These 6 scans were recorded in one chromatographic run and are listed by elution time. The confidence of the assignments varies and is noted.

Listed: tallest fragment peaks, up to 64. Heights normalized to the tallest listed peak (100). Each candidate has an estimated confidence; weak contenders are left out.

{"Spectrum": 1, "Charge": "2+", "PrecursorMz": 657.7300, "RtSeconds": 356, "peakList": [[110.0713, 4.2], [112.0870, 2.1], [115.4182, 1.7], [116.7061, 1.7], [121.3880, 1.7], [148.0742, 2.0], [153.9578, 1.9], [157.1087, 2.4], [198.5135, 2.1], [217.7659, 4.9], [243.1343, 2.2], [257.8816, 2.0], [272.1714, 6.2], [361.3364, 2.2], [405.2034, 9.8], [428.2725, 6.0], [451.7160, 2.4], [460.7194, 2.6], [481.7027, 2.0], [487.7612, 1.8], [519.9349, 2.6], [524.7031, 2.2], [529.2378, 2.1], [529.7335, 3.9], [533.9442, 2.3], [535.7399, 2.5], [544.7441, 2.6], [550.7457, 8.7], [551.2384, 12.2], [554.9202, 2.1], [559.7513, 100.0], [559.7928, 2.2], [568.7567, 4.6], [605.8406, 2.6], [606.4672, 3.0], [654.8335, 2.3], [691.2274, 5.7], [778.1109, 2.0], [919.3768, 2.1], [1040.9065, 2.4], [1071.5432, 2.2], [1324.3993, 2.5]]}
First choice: (ac)-S(ph)S(ph)EHEDRPR
Certainty: good, 90%
Alternatives: none
Marked peaks:
405.2034 → y6²⁺
272.1714 → y2
428.2725 → y3
110.0713 → imm. H
460.7194 → y7-H2O²⁺
157.1087 → y1-H2O
112.0870 → imm. R-NH3

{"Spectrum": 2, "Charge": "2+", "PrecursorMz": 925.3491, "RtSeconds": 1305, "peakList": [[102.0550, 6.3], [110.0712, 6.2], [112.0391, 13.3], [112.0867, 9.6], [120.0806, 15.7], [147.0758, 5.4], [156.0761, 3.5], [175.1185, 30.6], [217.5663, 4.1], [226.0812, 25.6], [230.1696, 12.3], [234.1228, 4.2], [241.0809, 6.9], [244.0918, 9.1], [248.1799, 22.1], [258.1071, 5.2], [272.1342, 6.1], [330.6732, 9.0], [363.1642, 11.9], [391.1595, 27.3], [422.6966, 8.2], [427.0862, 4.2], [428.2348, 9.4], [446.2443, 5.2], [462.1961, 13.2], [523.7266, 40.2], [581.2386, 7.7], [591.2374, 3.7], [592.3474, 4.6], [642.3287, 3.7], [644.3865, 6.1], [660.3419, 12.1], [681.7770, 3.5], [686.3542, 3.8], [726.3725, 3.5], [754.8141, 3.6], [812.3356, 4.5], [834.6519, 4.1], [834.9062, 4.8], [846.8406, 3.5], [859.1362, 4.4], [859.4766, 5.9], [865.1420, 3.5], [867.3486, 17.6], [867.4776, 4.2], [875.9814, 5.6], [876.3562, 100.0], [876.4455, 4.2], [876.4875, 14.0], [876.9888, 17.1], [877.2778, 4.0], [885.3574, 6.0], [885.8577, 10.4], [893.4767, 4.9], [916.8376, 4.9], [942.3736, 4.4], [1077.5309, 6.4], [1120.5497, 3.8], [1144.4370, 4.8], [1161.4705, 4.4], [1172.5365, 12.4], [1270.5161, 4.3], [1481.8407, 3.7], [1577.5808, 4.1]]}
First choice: (ac)-SNFAEDSDS(ph)DVDRDR
Certainty: firm, 98%
Alternatives: none
Marked peaks:
876.3562 → p-H3PO4²⁺
523.7266 → y9-H3PO4²⁺
175.1185 → y1
391.1595 → b3
226.0812 → b2-H2O
120.0806 → imm. F
462.1961 → b4
660.3419 → y5
363.1642 → a3
112.0867 → imm. R-NH3
428.2348 → y3-H2O
244.0918 → b2
422.6966 → y7-H3PO4²⁺
581.2386 → y10-H3PO4²⁺
102.0550 → a1
272.1342 → y2-H2O
446.2443 → y3
916.8376 → p-NH3²⁺
942.3736 → y7
1161.4705 → y10-H3PO4
1577.5808 → b14-H3PO4
591.2374 → b5
642.3287 → y5-H2O
754.8141 → y13-H3PO4²⁺

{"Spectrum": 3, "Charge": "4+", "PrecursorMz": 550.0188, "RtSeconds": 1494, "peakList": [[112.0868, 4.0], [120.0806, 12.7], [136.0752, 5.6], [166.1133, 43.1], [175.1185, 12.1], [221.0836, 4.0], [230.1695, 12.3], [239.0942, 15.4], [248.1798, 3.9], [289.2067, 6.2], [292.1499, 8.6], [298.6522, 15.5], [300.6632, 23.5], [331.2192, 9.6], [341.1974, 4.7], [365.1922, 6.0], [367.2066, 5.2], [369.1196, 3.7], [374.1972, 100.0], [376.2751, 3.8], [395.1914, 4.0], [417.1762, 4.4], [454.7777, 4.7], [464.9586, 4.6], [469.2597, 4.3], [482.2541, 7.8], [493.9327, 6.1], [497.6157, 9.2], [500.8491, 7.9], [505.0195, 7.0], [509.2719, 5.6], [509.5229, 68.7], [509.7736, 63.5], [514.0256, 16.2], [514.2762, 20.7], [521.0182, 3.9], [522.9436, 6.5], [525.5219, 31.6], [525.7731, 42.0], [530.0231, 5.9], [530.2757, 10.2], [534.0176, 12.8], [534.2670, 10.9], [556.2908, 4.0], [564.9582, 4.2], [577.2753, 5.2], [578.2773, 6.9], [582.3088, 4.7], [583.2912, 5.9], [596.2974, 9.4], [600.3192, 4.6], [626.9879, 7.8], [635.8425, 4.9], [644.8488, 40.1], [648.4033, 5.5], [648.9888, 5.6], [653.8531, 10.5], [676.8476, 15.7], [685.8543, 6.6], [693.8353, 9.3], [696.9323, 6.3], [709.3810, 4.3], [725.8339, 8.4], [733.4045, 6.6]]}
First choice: (tmt)-SM(ox)SS(ph)PK(tmt)YDFPGDRR
Certainty: tentative, 40%
Alternatives: (tmt)-S(ph)M(ox)SSPK(tmt)YDFPGDRR, speculative, 35%; (tmt)-SM(ox)S(ph)SPK(tmt)YDFPGDRR, speculative, 10%; (tmt)-SM(ox)SSPK(tmt)Y(ph)DFPGDRR, speculative, 5%
The doubt is over which residue is modified.
Marked peaks (first sequence):
374.1972 → y6²⁺
166.1133 → y2²⁺
525.7731 → p-H3PO4⁴⁺ isotope
525.5219 → p-H3PO4⁴⁺
300.6632 → y5²⁺
676.8476 → b8-H3PO4²⁺
534.0176 → p-CH4SO⁴⁺
120.0806 → imm. F
230.1695 → tag ion
175.1185 → y1
534.2670 → p-CH4SO⁴⁺ isotope
331.2192 → y2
292.1499 → y5-NH3²⁺
725.8339 → b8²⁺
578.2773 → b6-NH3²⁺
733.4045 → internal PK(tmt)YD
289.2067 → a1
493.9327 → y10³⁺
365.1922 → y6-H2O²⁺
583.2912 → y5-NH3
136.0752 → imm. Y
582.3088 → y5-H2O
600.3192 → y5
417.1762 → internal DFPG
112.0868 → imm. R-NH3

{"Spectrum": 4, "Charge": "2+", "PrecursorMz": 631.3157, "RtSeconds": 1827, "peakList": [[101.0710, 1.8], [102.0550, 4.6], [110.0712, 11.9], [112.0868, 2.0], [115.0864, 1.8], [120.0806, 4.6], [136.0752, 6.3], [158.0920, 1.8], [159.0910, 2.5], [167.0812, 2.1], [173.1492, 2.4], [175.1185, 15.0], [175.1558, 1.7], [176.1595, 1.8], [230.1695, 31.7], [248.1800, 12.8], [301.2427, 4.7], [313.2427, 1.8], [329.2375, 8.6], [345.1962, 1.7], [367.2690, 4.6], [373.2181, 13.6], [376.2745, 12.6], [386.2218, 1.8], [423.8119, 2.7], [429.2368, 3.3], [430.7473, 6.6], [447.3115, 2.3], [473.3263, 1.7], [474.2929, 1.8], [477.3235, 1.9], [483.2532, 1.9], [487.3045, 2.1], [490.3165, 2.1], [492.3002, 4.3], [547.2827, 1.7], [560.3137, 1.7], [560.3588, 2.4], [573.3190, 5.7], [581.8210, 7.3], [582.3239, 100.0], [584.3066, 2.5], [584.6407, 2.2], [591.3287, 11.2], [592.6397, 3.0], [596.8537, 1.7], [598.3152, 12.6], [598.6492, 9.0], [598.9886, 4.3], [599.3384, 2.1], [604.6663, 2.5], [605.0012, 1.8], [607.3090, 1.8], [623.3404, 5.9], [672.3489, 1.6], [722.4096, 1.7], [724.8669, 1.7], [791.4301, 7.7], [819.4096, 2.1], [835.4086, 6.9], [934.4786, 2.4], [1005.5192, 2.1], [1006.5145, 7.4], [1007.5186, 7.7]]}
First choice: (tmt)-VYMVS(ph)PTR
Certainty: firm, 98%
Alternatives: none
Marked peaks:
582.3239 → p-H3PO4²⁺
230.1695 → tag ion
175.1185 → y1
373.2181 → y3
329.2375 → b1
791.4301 → b5-H3PO4
835.4086 → y7-H3PO4
136.0752 → imm. Y
623.3404 → b3
301.2427 → a1
492.3002 → b2
112.0868 → imm. R-NH3
158.0920 → y1-NH3
474.2929 → b2-H2O
722.4096 → b4
672.3489 → y6-H3PO4

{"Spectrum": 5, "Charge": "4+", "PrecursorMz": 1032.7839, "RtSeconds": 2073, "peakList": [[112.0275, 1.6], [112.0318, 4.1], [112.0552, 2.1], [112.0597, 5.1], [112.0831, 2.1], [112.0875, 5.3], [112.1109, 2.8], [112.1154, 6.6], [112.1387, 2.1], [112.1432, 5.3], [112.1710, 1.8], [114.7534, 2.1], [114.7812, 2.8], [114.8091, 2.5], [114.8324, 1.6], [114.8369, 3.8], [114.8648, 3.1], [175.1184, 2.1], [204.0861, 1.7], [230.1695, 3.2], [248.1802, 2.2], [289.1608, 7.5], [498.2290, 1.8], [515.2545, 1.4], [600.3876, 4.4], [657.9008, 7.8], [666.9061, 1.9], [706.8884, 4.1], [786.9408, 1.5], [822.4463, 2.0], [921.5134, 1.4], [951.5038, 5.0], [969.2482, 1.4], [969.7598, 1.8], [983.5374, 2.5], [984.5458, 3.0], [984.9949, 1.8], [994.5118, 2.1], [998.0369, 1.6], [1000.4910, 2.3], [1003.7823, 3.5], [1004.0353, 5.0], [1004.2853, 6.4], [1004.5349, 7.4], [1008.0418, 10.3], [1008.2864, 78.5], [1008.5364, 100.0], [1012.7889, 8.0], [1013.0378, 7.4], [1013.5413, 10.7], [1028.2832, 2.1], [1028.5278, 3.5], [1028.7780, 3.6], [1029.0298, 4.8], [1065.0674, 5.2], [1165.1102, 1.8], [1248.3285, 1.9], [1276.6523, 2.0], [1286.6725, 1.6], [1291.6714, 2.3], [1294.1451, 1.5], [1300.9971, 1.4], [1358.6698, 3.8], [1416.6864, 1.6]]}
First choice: (tmt)-EK(tmt)K(tmt)GS(ph)DEEEAEPQAVSTIRPEEVPPIPENR
Certainty: good, 90%
Alternatives: none
Marked peaks:
1008.5364 → p-H3PO4⁴⁺ isotope
1008.2864 → p-H3PO4⁴⁺
657.9008 → b6-H3PO4²⁺
289.1608 → y2
112.0875 → imm. R-NH3
1065.0674 → y19²⁺
1029.0298 → p-NH3⁴⁺ 2nd isotope
600.3876 → b5-H3PO4²⁺
706.8884 → b6²⁺
1358.6698 → y24²⁺
1028.7780 → p-NH3⁴⁺ isotope
1028.5278 → p-NH3⁴⁺
230.1695 → tag ion
1000.4910 → b11²⁺
175.1184 → y1
1028.2832 → p-H2O⁴⁺
822.4463 → y7
1276.6523 → y11
1165.1102 → y21²⁺
498.2290 → y4-NH3
786.9408 → b8-H3PO4²⁺
1294.1451 → y23²⁺
515.2545 → y4
921.5134 → y8

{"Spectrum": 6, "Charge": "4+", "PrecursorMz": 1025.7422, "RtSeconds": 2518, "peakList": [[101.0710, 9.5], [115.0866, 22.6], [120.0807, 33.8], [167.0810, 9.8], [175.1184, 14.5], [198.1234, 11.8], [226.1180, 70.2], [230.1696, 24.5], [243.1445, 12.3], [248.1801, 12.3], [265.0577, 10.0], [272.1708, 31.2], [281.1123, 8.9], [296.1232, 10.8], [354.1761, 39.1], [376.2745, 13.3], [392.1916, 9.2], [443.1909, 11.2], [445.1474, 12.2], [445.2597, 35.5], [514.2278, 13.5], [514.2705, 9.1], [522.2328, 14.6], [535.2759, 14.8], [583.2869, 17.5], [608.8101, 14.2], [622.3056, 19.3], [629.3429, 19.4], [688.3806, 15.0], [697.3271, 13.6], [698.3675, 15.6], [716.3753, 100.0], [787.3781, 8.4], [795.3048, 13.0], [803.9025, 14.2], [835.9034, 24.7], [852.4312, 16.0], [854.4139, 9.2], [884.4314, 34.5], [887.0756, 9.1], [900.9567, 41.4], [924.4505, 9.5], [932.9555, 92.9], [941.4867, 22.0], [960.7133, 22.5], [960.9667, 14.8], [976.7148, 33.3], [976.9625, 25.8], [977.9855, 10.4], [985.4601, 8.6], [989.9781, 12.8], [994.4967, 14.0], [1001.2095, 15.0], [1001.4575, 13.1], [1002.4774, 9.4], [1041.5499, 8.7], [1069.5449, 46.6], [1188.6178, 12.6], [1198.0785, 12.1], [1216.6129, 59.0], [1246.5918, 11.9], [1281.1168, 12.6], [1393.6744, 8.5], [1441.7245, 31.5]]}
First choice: (tmt)-GSAPSSPQQFPQPS(ph)PTFANPPPPGK(tmt)DFYDEM(ox)AR
Certainty: good, 90%
Alternatives: none
Marked peaks:
716.3753 → b6
932.9555 → y14²⁺
226.1180 → internal PQ
1216.6129 → b10
1069.5449 → b9
900.9567 → y14-CH4SO²⁺
354.1761 → internal PQQ
445.2597 → b3
884.4314 → y13²⁺
120.0807 → imm. F
1441.7245 → b12
835.9034 → y12²⁺
230.1696 → tag ion
941.4867 → b8
629.3429 → b5
622.3056 → y14³⁺
852.4312 → y13-CH4SO²⁺
698.3675 → b6-H2O
688.3806 → a6
522.2328 → y4
175.1184 → y1
803.9025 → y12-CH4SO²⁺
989.9781 → y15²⁺
1281.1168 → y21-H3PO4²⁺
1188.6178 → a10
1198.0785 → y19²⁺
198.1234 → internal PQ-CO
265.0577 → internal PS(ph)
101.0710 → imm. Q
887.0756 → y21³⁺
1041.5499 → a9
1393.6744 → y23-H3PO4²⁺
787.3781 → y11²⁺

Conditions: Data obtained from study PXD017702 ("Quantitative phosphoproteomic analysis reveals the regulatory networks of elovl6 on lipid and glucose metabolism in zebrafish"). The sample analysed here came from Danio rerio. Conditions of this sample: material: liver; extract: IMAC phosphopeptide enrichment; tmt mix: wild type and elovl6 knockout livers. The protease used was trypsin. Instrument: Q Exactive Plus, HCD.